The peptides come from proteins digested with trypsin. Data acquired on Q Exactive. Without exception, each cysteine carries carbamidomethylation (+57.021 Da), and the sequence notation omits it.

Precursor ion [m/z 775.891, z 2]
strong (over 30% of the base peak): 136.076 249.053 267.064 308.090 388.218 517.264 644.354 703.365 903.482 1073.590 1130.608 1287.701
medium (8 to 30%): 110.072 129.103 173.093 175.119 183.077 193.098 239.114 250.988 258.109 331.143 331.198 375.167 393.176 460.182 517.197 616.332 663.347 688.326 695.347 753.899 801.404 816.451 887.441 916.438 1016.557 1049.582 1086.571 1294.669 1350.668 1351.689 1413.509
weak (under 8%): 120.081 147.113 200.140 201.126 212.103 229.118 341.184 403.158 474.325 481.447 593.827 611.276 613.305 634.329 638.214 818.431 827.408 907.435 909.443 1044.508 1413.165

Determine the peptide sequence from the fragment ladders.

The neutral mass calculated from the precursor m/z 775.891 and charge 2+ is 1549.767 Da.

y series, read from the C-terminus, beginning at water plus a proton (19.018):
y1 147.113: +128.095 = K
y3 331.198: +184.085 = a gap that fits P + S (order open)
y4 388.218: +57.020 = G
y5 517.264: +129.046 = E
y6 616.332: +99.068 = V
y7 703.365: +87.033 = S
y8 816.451: +113.086 = L/I
y9 903.482: +87.031 = S
y10 1016.557: +113.075 = L/I
y11 1073.590: +57.033 = G
y12 1130.608: +57.018 = G
Delta mass, final y ion to intact peptide (MH+): 420.17 = a gap that this step does not resolve

Result: {420.17}GGLSLSVEG{184.085}K, incomplete where a mass is shown. I and L are not distinguished.

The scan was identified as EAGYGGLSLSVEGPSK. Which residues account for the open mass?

420.17 Da is EAGY, whose residues add up to 420.164.
184.085 Da is PS, whose residues add up to 184.085.
Total: 1549.762 Da calculated, 1549.767 Da from the precursor.

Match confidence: almost certain
Fragment ions: 129.103 = y_1-H2O, 136.076 = immonium Y, 147.113 = y_1, 173.093 = a_2, 183.077 = b_2-H2O, 201.126 = internal-LS, 229.118 = internal-VE, 258.109 = b_3, 331.198 = y_3, 388.218 = y_4, 403.158 = b_4-H2O, 460.182 = b_5-H2O, 517.264 = y_5, 616.332 = y_6, 703.365 = y_7, 816.451 = y_8, 903.482 = y_9, 1016.557 = y_10, 1073.590 = y_11, 1130.608 = y_12